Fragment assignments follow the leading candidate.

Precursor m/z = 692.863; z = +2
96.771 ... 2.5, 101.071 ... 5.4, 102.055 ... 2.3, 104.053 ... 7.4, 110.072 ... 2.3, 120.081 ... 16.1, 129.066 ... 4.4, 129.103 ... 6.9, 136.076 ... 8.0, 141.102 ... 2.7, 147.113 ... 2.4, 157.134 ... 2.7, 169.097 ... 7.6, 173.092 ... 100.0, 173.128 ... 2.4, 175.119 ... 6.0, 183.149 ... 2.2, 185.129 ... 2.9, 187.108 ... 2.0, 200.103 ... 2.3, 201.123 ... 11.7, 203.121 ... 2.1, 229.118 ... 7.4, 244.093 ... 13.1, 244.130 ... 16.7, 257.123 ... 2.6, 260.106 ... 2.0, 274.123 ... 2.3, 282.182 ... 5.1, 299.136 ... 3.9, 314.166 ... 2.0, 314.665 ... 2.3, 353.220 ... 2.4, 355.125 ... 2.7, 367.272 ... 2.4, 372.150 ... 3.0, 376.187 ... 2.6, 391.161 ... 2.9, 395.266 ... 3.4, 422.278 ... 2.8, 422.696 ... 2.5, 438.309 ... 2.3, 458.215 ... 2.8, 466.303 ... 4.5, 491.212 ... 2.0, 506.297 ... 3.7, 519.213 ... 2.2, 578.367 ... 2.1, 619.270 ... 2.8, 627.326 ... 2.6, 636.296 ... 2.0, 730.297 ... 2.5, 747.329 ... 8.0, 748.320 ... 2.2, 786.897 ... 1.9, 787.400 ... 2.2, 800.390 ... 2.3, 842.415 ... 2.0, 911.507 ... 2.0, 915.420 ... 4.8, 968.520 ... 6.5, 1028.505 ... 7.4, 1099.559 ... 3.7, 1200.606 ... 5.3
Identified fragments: 173.09: y2 +PG | 244.13: y3 +A | 229.12: b2 +DL | 376.19: b3 +F | 491.21: b4 +D | 619.27: b5 +Q | 747.33: b6 +Q | 915.42: b8 +PA | 1028.51: b9 +L | 730.30: b6-17 | 201.12: a2 | 141.10: int PA-28 | 157.13: int AL-28 | 169.10: int PA | 185.13: int AL | 244.09: int DQ | 257.12: int QQ | 282.18: int PAL | 372.15: int DQQ | 391.16: int FDQ | 395.27: int PALI | 466.30: int PALIA | 101.07: Imm-Q | 120.08: Imm-F
Match: DLFDQQPALIAPG
Chance of being right: 99%
Intensity explained: 66%
Cleavages seen: 9 of 12
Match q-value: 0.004
Cleavage: one end was not made by the enzyme

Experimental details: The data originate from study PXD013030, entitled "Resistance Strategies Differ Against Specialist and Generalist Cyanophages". Conditions of this sample: organism: Synechococcus; treatment: cyanophage infection. The proteins underwent trypsin digestion. The mass spectrometer used was Q Exactive, with HCD as the fragmentation method.